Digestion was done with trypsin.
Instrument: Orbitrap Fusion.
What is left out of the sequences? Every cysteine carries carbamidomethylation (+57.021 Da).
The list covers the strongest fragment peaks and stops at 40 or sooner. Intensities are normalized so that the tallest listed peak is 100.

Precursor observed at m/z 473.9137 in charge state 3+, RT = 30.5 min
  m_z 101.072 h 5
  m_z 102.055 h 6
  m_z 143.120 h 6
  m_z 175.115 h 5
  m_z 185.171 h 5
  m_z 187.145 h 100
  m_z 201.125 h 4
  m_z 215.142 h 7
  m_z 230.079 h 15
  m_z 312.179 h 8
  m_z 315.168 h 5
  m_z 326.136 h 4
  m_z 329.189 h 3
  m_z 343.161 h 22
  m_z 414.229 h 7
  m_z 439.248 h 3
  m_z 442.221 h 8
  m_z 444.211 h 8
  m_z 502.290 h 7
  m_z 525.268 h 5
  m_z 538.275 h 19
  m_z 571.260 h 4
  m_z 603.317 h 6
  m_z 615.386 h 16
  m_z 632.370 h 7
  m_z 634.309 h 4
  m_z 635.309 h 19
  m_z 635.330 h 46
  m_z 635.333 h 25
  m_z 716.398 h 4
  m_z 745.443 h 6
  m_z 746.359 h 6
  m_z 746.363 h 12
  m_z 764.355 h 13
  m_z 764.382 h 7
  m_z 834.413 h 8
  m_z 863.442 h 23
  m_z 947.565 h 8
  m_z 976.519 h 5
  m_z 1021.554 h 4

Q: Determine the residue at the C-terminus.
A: Arginine (R).

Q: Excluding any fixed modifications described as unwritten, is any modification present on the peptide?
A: No, none to report.

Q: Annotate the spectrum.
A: 312.179 is y2 +HR | 538.275 is y4 +PE | 635.330 is y5 +P | 863.442 is y7 +VE | 976.519 is y8 +L | 215.142 is b2 +TI | 444.211 is b4 +ND | 746.359 is y6-H2O | 187.145 is a2 | 230.079 is int. ND | 343.161 is int. IND | 102.055 is imm(E)

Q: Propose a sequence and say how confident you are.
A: {"TINDLVEPPEHR": 0.99}